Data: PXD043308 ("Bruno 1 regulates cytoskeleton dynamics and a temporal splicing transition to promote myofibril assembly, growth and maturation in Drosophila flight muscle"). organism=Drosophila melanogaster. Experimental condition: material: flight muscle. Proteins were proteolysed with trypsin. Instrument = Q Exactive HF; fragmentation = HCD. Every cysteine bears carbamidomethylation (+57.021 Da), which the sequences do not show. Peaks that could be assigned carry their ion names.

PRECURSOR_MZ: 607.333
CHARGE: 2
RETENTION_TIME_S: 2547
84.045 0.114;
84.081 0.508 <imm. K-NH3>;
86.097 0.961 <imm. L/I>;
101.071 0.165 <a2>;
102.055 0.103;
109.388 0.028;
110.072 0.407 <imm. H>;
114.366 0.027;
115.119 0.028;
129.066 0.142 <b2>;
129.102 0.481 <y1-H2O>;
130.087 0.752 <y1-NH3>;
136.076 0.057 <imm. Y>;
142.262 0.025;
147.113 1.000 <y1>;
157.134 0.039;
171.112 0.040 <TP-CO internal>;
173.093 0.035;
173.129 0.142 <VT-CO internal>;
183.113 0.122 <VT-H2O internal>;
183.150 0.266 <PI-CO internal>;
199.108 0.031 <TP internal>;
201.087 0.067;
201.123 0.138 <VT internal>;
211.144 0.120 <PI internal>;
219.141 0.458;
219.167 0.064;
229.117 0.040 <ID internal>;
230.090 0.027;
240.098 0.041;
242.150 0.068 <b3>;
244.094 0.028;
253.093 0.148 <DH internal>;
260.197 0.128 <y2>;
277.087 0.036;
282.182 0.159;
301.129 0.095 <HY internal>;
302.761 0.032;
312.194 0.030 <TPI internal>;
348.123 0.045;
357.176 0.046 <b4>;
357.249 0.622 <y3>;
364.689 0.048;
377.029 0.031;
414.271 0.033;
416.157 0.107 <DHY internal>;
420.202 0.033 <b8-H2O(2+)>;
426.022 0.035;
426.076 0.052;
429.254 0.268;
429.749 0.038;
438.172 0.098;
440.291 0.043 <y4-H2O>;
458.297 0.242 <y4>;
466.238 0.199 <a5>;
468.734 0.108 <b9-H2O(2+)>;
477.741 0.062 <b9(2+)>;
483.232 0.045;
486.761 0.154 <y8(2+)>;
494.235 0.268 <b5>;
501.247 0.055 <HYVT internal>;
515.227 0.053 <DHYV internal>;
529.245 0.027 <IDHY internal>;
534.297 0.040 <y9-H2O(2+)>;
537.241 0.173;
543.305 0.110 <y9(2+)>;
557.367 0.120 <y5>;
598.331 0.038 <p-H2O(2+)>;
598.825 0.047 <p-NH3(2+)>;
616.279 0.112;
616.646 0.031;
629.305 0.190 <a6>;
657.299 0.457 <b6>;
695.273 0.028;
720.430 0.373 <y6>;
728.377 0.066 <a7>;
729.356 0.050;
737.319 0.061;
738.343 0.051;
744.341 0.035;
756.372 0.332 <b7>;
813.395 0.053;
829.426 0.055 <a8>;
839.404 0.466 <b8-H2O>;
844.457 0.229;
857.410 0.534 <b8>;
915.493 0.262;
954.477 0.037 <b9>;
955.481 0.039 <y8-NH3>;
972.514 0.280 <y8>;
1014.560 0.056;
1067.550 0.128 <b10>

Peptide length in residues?
11 residues.

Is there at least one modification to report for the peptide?
No reportable modification.

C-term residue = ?
K = lysine.

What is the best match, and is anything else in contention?
GAIDHYVTPIK, 0.99

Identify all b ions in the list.
b2, b3, b4, b5, b6, b7, b8, b9 and b10.

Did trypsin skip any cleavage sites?
It has none.

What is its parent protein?
Large ribosomal subunit protein uL16m (mRpL16, O46082), residues 157 to 167.

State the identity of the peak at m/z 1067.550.
The peak at m/z 1067.550 is b10: the first 10 residues (GAIDHYVTPI), charge 1+.